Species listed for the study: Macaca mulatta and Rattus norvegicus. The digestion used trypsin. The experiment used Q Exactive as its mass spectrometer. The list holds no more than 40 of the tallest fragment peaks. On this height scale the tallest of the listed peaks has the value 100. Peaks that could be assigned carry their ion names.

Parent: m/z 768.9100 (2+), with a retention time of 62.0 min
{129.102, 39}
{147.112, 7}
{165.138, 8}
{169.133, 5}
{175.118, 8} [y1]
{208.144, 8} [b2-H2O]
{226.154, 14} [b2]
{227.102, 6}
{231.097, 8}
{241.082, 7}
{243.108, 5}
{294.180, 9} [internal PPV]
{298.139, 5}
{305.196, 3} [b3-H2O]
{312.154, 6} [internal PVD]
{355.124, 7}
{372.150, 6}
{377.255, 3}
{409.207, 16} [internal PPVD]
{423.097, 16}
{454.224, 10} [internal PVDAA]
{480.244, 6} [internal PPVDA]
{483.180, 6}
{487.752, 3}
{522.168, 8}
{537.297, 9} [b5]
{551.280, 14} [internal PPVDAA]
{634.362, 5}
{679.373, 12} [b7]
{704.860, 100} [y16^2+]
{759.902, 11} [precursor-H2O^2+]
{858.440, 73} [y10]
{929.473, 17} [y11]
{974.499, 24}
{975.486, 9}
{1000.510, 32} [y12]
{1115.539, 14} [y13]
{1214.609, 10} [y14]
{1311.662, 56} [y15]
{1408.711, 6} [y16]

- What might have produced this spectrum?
  1. KPPVDAAPGGGSGALSR [confident]

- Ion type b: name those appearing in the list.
  b2, b5 and b7.

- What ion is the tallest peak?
  Peak at m/z 704.860, assigned y16^2+: the last 16 residues (PPVDAAPGGGSGALSR), charge 2+.

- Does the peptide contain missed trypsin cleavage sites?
  Missed cleavages: none.

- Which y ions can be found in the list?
  y1, y10, y11, y12, y13, y14, y15 and y16.